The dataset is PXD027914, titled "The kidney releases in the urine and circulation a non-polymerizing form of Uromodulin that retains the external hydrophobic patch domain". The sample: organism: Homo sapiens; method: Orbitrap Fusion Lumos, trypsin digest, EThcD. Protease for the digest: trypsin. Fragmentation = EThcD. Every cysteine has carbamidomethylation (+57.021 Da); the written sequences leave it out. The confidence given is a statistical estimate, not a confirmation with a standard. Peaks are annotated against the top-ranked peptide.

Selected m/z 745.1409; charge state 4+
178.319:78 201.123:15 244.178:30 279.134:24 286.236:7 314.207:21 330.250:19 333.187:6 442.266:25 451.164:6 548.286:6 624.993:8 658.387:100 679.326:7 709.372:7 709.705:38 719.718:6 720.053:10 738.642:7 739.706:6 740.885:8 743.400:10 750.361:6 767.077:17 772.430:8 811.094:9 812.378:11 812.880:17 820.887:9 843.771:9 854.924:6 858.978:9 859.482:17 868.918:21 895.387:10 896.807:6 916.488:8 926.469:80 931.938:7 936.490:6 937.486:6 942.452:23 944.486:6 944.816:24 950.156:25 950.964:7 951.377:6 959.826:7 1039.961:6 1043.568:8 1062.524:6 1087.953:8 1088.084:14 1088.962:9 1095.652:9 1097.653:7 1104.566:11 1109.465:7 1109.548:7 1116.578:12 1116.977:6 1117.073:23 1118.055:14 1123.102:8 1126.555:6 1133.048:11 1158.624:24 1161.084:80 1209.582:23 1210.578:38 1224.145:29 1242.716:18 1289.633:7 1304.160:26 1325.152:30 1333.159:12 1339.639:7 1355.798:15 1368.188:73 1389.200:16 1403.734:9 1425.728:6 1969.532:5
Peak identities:
ion	m/z
z2	244.178
c3	330.250
internal LKAE	442.266
y4	548.286
c6	658.387
y5	679.326
b20+++	719.718
b20+++ isotope	720.053
prec-NH3++++	740.885
b21+++	743.400
y6	750.361
b22+++	767.077
c7	772.430
z15++	812.378
z15++ isotope	812.880
c15++	858.978
c15++ isotope	859.482
z16++	868.918
c16++	916.488
z25+++	926.469
z17++	942.452
b26+++	944.486
c26+++	950.156
c10	1095.652
c21++	1123.102
c22++	1158.624
z21++	1161.084
c23++	1224.145
c11	1242.716
z23++	1289.633
c24++	1304.160
z24++	1325.152
y24++	1333.159
c12	1355.798
c25++	1368.188
z25++	1389.200
Sequence: ALKAEQNLPIFIHSHDTAGLAAMCQLK (near certain, 99%)
Chemical formula: C131H213N37O38S2
Monoisotopic mass: 2976.5314 Da
Cleavages seen: 17 of 26
Precursor neutral mass: 2976.534 Da
Residues whose order the peaks leave open: A1-L2, E5-Q6, L8-I10, H13-H15, T17-L20